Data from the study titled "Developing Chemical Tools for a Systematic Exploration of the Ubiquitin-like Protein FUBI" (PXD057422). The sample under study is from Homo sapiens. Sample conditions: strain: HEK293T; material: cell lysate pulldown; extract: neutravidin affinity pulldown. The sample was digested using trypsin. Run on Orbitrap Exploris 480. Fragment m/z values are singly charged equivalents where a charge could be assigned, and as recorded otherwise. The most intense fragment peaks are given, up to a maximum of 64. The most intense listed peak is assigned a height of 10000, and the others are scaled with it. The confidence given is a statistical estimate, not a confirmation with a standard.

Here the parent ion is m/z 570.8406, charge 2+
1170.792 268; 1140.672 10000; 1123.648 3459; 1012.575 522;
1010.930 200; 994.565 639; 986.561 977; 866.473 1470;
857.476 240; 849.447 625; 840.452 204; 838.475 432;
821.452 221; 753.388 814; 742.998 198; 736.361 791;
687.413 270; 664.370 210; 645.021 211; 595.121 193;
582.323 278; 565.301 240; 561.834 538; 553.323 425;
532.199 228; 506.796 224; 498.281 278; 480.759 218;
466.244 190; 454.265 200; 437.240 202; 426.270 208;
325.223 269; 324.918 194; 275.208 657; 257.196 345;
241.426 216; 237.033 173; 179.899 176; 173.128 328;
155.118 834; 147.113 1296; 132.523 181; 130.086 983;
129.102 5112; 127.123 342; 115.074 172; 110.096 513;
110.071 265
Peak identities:
y1 147.113
y2 275.208
y6 687.413
y9 986.561
b1 155.118
b3 325.223
b4 454.265
b5 582.323
b7 753.388
b8 866.473
b9 994.565
y1-H2O 129.102
y1-NH3 130.086
y2-H2O 257.196
b4-NH3 437.240
b5-NH3 565.301
b7-NH3 736.361
b8-NH3 849.447
a1 127.123
a4 426.270
a8 838.475
precursor-H2O^2 561.834
precursor 1140.672
Best hit: (+26.02)-KGLEQGNLKK
Reliability: low, 50%